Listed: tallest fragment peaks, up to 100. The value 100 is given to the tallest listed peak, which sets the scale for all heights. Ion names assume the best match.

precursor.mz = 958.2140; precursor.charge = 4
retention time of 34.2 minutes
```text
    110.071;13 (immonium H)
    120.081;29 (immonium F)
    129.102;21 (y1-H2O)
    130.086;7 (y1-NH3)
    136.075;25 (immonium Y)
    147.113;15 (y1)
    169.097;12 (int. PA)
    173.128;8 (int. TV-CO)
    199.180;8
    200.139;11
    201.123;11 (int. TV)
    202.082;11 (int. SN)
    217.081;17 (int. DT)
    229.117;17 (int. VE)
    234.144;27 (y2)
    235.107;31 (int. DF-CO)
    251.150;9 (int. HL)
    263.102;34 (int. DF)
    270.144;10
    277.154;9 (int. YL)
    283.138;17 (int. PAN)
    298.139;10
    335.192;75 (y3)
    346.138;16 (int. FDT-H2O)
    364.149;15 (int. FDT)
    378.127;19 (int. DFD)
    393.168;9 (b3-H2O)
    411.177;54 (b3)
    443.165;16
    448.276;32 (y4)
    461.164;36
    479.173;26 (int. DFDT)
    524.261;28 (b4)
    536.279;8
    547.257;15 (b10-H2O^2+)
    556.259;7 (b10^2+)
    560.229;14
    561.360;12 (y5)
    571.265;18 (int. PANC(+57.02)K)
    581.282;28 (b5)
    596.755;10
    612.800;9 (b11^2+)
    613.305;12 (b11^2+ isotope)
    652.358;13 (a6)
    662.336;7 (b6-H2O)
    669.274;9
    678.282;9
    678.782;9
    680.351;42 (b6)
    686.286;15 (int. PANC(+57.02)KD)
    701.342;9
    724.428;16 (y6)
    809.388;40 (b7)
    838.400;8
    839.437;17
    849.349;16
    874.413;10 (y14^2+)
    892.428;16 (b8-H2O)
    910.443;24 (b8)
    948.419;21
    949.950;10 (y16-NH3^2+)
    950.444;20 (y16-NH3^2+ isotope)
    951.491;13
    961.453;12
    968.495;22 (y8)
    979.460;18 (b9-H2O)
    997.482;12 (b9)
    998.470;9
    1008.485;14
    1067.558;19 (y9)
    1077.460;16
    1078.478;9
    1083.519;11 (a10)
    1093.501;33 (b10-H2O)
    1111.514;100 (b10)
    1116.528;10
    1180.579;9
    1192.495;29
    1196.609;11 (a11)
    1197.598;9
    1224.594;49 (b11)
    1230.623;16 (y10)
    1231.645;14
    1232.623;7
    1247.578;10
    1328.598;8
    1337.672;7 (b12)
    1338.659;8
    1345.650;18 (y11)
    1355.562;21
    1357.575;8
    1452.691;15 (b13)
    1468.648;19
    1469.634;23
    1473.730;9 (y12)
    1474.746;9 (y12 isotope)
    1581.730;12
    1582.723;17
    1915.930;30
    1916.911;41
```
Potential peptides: {"SWHLGVETSNIIDFDTVPANC(+57.02)KDYVEDYLITSK": "99%"}
Mods: carbamidomethylation on C21; Molecular formula: C171H257N41O57S; Matched intensity: 69%; Backbone bonds with an ion: 23 of 32; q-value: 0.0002; Residues the ladder does not order: S1-H3, F14-A19, N20-C21, E26-D27

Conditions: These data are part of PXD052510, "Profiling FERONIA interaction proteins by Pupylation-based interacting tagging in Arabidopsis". Species: Arabidopsis thaliana. The sample: strain: Col-0; extract: anti-FLAG immunoprecipitation of pupylated proteins. Enzymatic digestion was performed using trypsin. Acquired on Orbitrap Fusion Lumos with HCD.